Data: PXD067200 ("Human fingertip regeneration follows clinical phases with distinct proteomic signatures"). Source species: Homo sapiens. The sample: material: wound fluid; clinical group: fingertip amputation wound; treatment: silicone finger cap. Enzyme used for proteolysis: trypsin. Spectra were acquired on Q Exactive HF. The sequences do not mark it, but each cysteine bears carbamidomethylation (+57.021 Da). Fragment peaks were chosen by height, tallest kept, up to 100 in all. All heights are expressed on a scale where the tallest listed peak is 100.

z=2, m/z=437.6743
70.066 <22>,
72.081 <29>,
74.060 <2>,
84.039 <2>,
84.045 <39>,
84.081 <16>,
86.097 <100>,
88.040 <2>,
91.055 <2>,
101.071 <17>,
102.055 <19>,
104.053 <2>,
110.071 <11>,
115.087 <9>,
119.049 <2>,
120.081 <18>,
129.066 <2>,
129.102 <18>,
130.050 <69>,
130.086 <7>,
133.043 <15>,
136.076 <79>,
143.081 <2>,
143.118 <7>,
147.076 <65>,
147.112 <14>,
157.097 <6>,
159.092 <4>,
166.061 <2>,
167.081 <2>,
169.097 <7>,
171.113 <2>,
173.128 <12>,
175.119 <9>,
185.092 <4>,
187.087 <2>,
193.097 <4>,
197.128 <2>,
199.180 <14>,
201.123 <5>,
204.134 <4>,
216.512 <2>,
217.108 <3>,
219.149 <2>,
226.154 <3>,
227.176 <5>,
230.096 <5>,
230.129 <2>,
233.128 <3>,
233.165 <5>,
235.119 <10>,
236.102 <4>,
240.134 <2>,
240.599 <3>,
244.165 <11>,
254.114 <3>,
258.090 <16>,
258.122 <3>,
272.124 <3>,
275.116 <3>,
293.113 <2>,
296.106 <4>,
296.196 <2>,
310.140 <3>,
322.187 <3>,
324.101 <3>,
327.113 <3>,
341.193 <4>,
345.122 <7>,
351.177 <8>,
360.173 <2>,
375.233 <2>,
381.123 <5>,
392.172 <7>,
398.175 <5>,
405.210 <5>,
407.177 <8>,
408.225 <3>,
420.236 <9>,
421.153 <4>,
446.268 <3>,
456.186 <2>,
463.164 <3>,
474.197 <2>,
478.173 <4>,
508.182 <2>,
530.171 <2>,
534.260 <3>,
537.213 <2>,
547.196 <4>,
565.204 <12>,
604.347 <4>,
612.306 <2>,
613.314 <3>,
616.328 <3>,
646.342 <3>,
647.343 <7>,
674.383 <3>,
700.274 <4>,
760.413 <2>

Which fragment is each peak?
* 147.08 = y1 +Q
* 310.14 = y2 +Y
* 185.09 = b2 +SP
* 345.12 = b3 +C
* 508.18 = b4 +Y
* 565.20 = b5 +G
* 129.07 = y1-H2O
* 130.05 = y1-NH3
* 293.11 = y2-NH3
* 167.08 = b2-H2O
* 327.11 = b3-H2O
* 547.20 = b5-H2O
* 157.10 = a2
* 537.21 = a5
* 381.12 = int. CYG
* 421.15 = int. PCY
* 478.17 = int. PCYG
* 70.07 = P immonium
* 84.05 = Q-NH3 immonium
* 101.07 = Q immonium
* 133.04 = C(cam) immonium
* 136.08 = Y immonium

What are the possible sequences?
SPCYGYQ (95%)

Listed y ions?
y1 and y2.